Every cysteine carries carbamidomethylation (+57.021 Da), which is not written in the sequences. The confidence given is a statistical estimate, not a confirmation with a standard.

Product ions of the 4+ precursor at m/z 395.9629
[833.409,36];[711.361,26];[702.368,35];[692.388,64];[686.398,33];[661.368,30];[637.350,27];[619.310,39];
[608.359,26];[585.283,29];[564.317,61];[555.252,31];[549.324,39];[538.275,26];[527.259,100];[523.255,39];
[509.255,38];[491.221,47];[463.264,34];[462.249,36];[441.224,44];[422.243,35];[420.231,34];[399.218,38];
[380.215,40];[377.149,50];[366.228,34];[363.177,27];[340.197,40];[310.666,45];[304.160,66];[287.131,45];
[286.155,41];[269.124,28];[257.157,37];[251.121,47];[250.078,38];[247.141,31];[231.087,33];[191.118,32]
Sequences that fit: {"KQHELLMFIHER": "90%"}
Calculated mass: 1579.8293 Da
Error: -4.3 ppm
Intensity explained: 28%
Taxon: Caulobacter vibrioides
Ion assignments:
[833.409,36] (?);[711.361,26] (?);[702.368,35] (?);[692.388,64] (?);[686.398,33] (?);[661.368,30] (?);[637.350,27] (?);[619.310,39] (b5-NH3);
[608.359,26] (?);[585.283,29] (?);[564.317,61] (?);[555.252,31] (?);[549.324,39] (?);[538.275,26] (?);[527.259,100] (FIHE internal);[523.255,39] (b4);
[509.255,38] (?);[491.221,47] (?);[463.264,34] (?);[462.249,36] (?);[441.224,44] (y3);[422.243,35] (?);[420.231,34] (?);[399.218,38] (?);
[380.215,40] (?);[377.149,50] (?);[366.228,34] (a3);[363.177,27] (?);[340.197,40] (?);[310.666,45] (?);[304.160,66] (y2);[287.131,45] (y2-NH3);
[286.155,41] (y2-H2O);[269.124,28] (?);[257.157,37] (b2);[251.121,47] (?);[250.078,38] (?);[247.141,31] (?);[231.087,33] (?);[191.118,32] (?)

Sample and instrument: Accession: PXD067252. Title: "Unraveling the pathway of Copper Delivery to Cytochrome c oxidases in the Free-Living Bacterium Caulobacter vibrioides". The biological material was derived from Caulobacter vibrioides NA1000. The digest was prepared with trypsin. The spectra were recorded on timsTOF Pro.